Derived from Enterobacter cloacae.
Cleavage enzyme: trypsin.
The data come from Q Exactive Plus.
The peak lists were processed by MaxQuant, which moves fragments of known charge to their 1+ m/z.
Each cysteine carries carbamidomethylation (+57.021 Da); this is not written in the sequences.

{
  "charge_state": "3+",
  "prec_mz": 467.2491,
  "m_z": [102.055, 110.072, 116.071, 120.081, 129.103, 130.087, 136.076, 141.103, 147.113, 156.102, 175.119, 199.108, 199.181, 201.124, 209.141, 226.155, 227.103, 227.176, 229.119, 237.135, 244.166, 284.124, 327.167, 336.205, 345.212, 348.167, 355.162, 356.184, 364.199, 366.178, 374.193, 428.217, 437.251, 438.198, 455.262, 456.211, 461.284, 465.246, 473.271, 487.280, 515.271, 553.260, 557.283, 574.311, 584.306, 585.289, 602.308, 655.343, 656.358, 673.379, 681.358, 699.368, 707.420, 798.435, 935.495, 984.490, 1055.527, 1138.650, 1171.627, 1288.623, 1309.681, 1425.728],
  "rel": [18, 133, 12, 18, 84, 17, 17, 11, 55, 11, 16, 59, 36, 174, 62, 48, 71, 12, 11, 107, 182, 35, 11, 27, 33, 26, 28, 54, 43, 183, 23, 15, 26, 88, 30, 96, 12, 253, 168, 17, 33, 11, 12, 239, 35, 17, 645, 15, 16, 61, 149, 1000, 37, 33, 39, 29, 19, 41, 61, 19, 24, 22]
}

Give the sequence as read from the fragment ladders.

With a charge of 3+, the precursor at m/z 467.2491 amounts to 1398.725 Da as a neutral molecule.

y series, read from the C-terminus, starting from water plus a proton (19.018):
y1 147.113: +128.095 = K
y2 244.166: +97.053 = P
y3 345.212: +101.046 = T
y? 473.271: +128.059 = possibly Q, or A + G (order not shown)
y? 699.368: +226.097 = possibly E + P (order not shown)
y? 935.495: +236.127 = possibly H + V (order not shown)
y? 1171.627: +236.132 = possibly H + V (order not shown)
Beyond the last y ion, up to the whole peptide (MH+): 228.11 = possibly D + L/I, or E + V, or M + P, or N + N (order not shown)

b-ion ladder, read starting at the N-terminus, from a single proton (1.007):
b2 229.119: +228.112 = possibly D + L/I, or E + V, or M + P (order not shown)
b3 366.178: +137.059 = H
b4 465.246: +99.068 = V
b5 602.308: +137.062 = H
b7 798.435: +196.127 = possibly P + V (order not shown)
b9 984.490: +186.055 = possibly A + D, or E + G (order not shown)
b10 1055.527: +71.037 = A
Going from the last b ion to the whole peptide (MH+ minus water): 326.20 = residues left unassigned

Joining the ladders at b 602.308 and y 699.368: 99.06 = V
Joining the ladders at b 798.435 and y 699.368: 97.06 = P
Joining the ladders at b 798.435 and y 473.271: 129.03 = E
Joining the ladders at b 984.490 and y 473.271: 57.02 = G

Putting the steps together: (228.112 Da)HVHVPEGATPK. This is not a full sequence.

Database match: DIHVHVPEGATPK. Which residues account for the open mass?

228.112 Da is DI, whose residues add up to 228.111.
Calculated mass 1398.726 Da; observed 1398.725 Da.

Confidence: confident, 99%
Labelled peaks:
m/z 102.055: imm. E
m/z 110.072: imm. H
m/z 129.103: y1-H2O
m/z 130.087: y1-NH3
m/z 147.113: y1
m/z 199.108: int. TP
m/z 201.124: a2
m/z 209.141: int. HV-CO
m/z 226.155: y2-H2O
m/z 227.103: int. PE
m/z 229.119: b2
m/z 237.135: int. HV
m/z 244.166: y2
m/z 284.124: int. PEG
m/z 327.167: int. GATP
m/z 336.205: int. VHV
m/z 345.212: y3
m/z 348.167: b3-H2O
m/z 355.162: int. PEGA
m/z 366.178: b3
m/z 374.193: int. HVH
m/z 437.251: a4
m/z 455.262: y5-H2O
m/z 456.211: int. PEGAT
m/z 465.246: b4
m/z 473.271: y5
m/z 487.280: int. IHVH
m/z 553.260: int. PEGATP
m/z 574.311: a5
m/z 584.306: y6-H2O
m/z 585.289: y6-NH3
m/z 602.308: b5
m/z 681.358: y7-H2O
m/z 699.368: y7
m/z 798.435: b7
m/z 935.495: y9
m/z 984.490: b9
m/z 1055.527: b10
m/z 1171.627: y11